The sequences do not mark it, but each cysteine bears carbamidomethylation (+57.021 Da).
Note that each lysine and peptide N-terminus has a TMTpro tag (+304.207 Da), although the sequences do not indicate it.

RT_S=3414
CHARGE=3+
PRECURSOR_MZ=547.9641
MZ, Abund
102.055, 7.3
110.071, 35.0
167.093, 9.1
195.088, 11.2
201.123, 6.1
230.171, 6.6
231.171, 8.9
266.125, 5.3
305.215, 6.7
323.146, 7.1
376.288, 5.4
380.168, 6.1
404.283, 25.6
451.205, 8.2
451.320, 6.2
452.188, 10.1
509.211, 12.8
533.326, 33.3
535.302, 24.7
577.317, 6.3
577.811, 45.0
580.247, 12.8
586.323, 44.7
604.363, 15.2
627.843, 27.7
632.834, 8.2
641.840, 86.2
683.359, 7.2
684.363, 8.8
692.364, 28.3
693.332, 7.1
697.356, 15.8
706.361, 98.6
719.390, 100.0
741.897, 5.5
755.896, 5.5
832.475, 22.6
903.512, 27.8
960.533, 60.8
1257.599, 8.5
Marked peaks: 231.171 is y2, 404.283 is b1, 533.326 is b2, 604.363 is b3, 719.390 is b4, 832.475 is b5, 903.512 is b6, 960.533 is b7, 577.811 is b9²⁺, 641.840 is b10²⁺, 706.361 is b11²⁺, 755.896 is b12²⁺, 632.834 is b10-H2O²⁺, 697.356 is b11-H2O²⁺, 376.288 is a1, 167.093 is internal-GH-CO, 195.088 is internal-GH, 266.125 is internal-AGH, 323.146 is internal-HGQ, 380.168 is internal-GHGQ, 452.188 is internal-HGQE, 102.055 is imm E, 110.071 is imm H, 305.215 is cleaved tag
Best match: VEADLAGHGQEVL
Confidence: fair
Alternative assignments: VEADIAGHGQEVL, speculative
Mass alone cannot separate the I and L versions.

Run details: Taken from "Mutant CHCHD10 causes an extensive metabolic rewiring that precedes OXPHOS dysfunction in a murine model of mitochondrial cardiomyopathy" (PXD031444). Sample from Mus musculus. Conditions of this sample: material: heart. The digest was prepared with trypsin. These are HCD spectra acquired on Orbitrap Fusion Lumos.